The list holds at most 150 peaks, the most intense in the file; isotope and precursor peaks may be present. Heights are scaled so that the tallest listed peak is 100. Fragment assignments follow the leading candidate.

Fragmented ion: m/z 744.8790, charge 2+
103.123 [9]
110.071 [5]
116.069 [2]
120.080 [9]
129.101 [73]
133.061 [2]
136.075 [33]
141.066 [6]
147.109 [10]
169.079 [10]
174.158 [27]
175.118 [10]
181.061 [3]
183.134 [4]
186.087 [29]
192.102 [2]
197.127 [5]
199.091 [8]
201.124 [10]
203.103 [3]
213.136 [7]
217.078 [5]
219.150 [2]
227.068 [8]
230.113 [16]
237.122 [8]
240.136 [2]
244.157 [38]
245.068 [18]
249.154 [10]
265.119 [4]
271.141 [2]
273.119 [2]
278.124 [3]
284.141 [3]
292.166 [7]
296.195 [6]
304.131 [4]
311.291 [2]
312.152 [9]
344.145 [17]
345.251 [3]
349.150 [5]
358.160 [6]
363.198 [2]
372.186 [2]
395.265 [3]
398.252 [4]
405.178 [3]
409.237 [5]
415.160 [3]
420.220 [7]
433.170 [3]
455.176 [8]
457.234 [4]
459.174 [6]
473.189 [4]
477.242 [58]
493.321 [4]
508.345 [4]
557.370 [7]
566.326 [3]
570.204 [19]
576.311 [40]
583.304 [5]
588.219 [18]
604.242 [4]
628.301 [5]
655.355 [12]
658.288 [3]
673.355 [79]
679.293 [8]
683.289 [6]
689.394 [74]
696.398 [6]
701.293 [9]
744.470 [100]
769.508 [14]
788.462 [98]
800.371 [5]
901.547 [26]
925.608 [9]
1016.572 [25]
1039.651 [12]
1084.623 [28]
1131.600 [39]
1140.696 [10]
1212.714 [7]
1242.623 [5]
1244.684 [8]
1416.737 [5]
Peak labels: 788.46: y8+, 689.39: y7+, 477.24: y5+, 576.31: y6+, 1131.60: y11+, 901.55: y9+, 1016.57: y10+, 570.20: b5-H2O+, 588.22: b5+, 344.15: internal-DID, 175.12: y1+, 701.29: b6+, 227.07: b2-H2O+, 1244.68: y12+, 455.18: b4-H2O+, 420.22: y4+, 683.29: b6-H2O+, 358.16: b3+, 459.17: internal-DIDD, 800.37: b7+, 473.19: b4+, 363.20: y3+
First choice: EDIDDIVLVGGSTR
Certainty: 0.99
Chemical formula: C62H105N17O25
Calculated monoisotopic mass: 1487.7468 Da
Precursor mass error: -2.2 ppm
Intensity explained: 39%
Backbone bonds with an ion: 11 of 13
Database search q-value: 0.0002
Order not shown by the fragments: E1-D2, S12-T13
Another precursor seems to contribute: ANYTNGVLVLTVPK (2+), giving 186.09: b2+, 349.15: b3+, 557.37: y5+, 925.61: y9+, 1039.65: y10+, 1140.70: y11+

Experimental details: The proteins were cleaved with trypsin.